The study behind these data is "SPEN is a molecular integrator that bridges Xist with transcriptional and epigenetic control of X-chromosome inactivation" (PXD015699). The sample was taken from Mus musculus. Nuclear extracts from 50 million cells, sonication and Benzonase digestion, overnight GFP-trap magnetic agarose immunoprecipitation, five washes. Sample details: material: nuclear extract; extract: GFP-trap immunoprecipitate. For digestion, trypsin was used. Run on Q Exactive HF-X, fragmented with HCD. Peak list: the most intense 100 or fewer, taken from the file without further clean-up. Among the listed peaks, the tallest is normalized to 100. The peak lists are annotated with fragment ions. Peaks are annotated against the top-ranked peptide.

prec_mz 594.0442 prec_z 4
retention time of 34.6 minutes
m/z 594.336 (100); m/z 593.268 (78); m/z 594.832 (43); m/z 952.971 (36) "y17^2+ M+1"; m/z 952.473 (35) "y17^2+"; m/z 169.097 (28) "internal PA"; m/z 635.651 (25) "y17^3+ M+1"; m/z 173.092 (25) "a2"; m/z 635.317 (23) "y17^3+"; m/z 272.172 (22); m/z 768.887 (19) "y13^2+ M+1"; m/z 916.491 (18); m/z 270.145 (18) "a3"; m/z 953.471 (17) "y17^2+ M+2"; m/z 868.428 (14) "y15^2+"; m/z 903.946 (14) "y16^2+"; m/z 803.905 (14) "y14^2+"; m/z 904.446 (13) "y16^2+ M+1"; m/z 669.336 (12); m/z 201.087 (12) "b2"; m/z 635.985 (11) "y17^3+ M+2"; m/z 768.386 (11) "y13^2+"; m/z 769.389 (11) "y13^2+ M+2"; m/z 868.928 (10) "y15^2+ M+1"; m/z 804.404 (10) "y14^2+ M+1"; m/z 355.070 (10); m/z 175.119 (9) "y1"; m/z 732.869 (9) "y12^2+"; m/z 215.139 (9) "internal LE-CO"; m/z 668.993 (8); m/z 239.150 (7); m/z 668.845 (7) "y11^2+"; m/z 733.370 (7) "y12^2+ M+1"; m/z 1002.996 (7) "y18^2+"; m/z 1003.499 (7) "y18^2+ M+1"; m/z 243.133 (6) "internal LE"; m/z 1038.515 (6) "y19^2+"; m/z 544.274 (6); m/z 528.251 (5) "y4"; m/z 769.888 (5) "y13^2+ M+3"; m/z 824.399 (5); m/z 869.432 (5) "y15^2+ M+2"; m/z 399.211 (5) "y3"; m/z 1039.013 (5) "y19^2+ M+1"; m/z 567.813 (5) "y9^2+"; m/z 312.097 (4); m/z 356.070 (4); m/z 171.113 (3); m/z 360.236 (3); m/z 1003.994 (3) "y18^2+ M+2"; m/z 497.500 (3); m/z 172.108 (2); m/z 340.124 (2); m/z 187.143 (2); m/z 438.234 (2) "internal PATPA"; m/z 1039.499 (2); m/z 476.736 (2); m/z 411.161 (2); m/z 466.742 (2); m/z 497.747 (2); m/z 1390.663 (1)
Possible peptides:
* AEPATPAEAAQSDRHSLLEHSR (confidence 0.99)
Formula: C98H157N33O36 | Calculated monoisotopic mass: 2372.1469 Da | Mass error: +0.3 ppm | Matched intensity: 57% | Bond coverage: 14 of 21 | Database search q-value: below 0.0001 | Order taken from the database: A1-E2, S12-D13, R14-L18, H20-S21